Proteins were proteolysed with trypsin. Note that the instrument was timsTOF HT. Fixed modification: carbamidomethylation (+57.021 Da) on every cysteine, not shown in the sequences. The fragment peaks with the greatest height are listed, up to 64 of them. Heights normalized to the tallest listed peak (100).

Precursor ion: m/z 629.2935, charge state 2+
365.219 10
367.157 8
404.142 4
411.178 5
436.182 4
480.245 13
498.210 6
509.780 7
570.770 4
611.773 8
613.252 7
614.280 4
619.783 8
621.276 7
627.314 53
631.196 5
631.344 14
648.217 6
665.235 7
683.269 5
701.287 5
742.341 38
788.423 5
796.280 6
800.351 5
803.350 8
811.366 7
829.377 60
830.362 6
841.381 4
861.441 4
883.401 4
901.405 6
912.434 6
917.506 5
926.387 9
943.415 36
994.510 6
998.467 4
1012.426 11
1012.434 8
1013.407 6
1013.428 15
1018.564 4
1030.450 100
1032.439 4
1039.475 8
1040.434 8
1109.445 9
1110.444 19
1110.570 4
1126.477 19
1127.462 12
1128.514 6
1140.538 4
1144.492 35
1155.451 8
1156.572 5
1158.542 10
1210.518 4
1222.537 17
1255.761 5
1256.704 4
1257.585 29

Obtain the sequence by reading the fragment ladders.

The precursor has m/z 629.2935 and charge 2+, which gives a neutral mass of 1256.572 Da.

y ions read from the C-terminal end; the starting point is water plus a proton (19.018):
y 365.219: +346.201 = an unresolved gap
y 480.245: +115.026 = D
y 627.314: +147.069 = F
y 742.341: +115.027 = D
y 829.377: +87.036 = S
y 943.415: +114.038 = N
y 1030.450: +87.035 = S
y 1144.492: +114.042 = N
Delta mass, final y ion to intact peptide (MH+): 113.09 = L/I

Partial sequence: LNSNSDFD[346.201]. L stands for leucine or isoleucine, which have the same mass.

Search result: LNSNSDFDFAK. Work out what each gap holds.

346.201: FAK, 346.200 by calculation
Peptide mass: 1256.567 Da (calculated).

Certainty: almost certain, 99%
Interpreted peaks: 365.219 (y3 +FAK); 480.245 (y4 +D); 627.314 (y5 +F); 742.341 (y6 +D); 829.377 (y7 +S); 943.415 (y8 +N); 1030.450 (y9 +S); 1144.492 (y10 +N); 1040.434 (b9); 811.366 (y7-H2O); 926.387 (y8-NH3); 1012.434 (y9-H2O); 1013.428 (y9-NH3); 1126.477 (y10-H2O); 1127.462 (y10-NH3); 404.142 (internal SNSD)